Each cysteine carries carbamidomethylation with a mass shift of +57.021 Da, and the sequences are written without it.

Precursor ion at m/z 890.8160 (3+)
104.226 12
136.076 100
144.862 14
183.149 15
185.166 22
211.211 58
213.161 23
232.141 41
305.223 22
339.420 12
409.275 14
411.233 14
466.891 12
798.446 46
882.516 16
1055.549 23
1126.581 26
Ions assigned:
- y(2), 232.141
- y(8), 798.446
- y(11), 1055.549
- y(12), 1126.581
- b(2), 213.161
- b(9), 882.516
- a(2), 185.166
- imm(Y), 136.076
Peptide matches:
1. VLGTVDALLLSEVYAAGEAPIVAADGR, probability 0.60
Precursor neutral mass: 2669.426 Da

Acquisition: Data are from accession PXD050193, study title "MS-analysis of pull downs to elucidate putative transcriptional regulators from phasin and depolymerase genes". Material from Cupriavidus necator H16 was analysed. Conditions of this sample: strain: Re2058/pCB113 (derived from H16); material: promoter pull-down eluate from crude protein extract; medium: mineral salts medium with canola oil and urea; treatment: promoter DNA pull-down. For digestion, trypsin was used. Instrument | Q Exactive HF. The software merged each recognised isotope cluster into one peak at charge 1.